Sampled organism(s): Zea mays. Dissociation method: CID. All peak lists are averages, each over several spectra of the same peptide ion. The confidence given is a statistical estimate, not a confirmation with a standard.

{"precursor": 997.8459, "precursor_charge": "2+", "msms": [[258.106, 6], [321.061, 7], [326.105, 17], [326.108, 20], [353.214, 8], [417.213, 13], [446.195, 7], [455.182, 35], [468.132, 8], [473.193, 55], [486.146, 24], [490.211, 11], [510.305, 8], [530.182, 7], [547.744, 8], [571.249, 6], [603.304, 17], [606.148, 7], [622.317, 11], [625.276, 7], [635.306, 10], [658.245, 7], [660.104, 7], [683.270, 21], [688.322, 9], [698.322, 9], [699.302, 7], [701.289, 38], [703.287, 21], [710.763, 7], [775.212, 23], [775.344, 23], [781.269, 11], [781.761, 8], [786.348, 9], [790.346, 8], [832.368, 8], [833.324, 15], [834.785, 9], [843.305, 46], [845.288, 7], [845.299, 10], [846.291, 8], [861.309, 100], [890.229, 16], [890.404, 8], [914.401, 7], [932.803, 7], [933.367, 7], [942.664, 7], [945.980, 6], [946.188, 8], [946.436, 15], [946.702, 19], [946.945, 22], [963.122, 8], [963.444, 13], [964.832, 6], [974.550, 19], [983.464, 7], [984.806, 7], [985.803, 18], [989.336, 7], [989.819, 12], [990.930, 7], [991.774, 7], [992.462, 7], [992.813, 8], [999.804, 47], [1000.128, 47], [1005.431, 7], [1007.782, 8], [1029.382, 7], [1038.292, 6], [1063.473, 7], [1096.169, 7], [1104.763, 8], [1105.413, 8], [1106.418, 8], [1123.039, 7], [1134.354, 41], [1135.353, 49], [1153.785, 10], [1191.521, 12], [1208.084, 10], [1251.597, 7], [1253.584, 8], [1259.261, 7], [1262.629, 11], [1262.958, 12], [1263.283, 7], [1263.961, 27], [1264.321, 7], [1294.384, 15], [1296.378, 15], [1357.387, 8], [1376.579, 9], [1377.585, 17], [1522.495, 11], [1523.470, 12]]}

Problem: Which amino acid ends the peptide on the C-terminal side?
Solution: Phenylalanine [F].

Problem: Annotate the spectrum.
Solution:
b3: 258.11
y2: 326.11
b6-H2O: 455.18
y3-H2O: 468.13
b6: 473.19
y3: 486.15
b8-H2O: 683.27
b8: 701.29
y5: 775.21
a9: 833.32
b9-H2O: 843.31
b9: 861.31
y6: 890.23
precursor-NH3++: 989.34
b11: 1105.41
b11 13C: 1106.42
y8: 1134.35
y8 13C: 1135.35
y9: 1294.38
y11: 1522.50

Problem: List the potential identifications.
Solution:
  ADAGGTPMC[Carbamidomethyl]PFDC[Carbamidomethyl]EC[Carbamidomethyl]C[Carbamidomethyl]F (prob. 99%)

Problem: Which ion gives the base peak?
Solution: m/z 861.309 = b9; the first 9 residues (ADAGGTPMC), charge 1+.

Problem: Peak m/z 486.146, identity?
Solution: For m/z 486.146, the assignment is y3: the last 3 residues (CCF), charge 1+.